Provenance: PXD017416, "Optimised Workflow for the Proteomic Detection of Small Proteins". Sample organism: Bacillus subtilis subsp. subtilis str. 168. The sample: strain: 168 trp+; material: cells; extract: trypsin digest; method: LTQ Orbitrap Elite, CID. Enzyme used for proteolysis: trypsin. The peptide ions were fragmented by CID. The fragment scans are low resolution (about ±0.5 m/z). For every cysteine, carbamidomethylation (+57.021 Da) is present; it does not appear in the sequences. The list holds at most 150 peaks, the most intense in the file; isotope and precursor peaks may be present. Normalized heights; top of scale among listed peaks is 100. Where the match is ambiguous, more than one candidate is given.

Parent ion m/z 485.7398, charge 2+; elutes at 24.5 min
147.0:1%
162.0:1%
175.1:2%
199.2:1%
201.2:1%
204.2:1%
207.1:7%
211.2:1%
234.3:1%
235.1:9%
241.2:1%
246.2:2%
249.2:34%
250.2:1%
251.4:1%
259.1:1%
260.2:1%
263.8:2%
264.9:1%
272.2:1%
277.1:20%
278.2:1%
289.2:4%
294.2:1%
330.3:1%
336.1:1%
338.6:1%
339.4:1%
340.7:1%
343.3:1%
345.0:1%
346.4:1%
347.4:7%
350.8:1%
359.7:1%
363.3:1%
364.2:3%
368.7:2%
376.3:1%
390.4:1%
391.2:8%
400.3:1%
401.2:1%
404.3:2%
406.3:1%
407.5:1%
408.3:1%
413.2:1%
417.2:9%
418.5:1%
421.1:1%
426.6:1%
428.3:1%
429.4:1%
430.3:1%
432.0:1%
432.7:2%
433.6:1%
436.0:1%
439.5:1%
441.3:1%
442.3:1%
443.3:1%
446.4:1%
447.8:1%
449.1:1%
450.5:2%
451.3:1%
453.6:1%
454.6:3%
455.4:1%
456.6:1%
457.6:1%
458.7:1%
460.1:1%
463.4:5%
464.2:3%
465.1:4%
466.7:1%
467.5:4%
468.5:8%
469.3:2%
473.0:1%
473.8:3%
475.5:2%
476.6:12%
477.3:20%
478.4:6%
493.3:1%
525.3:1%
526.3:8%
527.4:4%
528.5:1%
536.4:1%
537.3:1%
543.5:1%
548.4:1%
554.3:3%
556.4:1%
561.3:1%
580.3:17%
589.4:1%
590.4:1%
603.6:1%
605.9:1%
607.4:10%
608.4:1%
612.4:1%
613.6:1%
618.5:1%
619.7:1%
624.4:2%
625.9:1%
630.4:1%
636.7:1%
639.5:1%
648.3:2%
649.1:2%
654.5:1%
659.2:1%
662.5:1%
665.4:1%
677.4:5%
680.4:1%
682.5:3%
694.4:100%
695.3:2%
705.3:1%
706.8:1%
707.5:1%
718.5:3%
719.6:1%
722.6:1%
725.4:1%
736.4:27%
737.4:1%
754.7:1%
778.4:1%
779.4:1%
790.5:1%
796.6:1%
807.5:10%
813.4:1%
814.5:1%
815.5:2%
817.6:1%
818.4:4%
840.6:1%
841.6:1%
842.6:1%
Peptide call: YLNYQNR
Probability: 99%
Lower-ranked matches: none found
Modified residues: none
Calculated monoisotopic mass: 969.4668 Da
Share of listed intensity explained: 52%
Source protein: Superoxide dismutase [Mn] (sodA, P54375)
Residues: 171-177
Observed mass: 969.465 Da
Cleavage: one end was not made by the enzyme
Labelled peaks: 175.1 -> y1, 289.2 -> y2, 417.2 -> y3, 580.3 -> y4, 694.4 -> y5, 807.5 -> y6, 277.1 -> b2, 391.2 -> b3, 554.3 -> b4, 682.5 -> b5, 677.4 -> y5-NH3, 249.2 -> a2, 526.3 -> a4, 476.6 -> precursor-H2O^2, 695.3 -> y5 iso1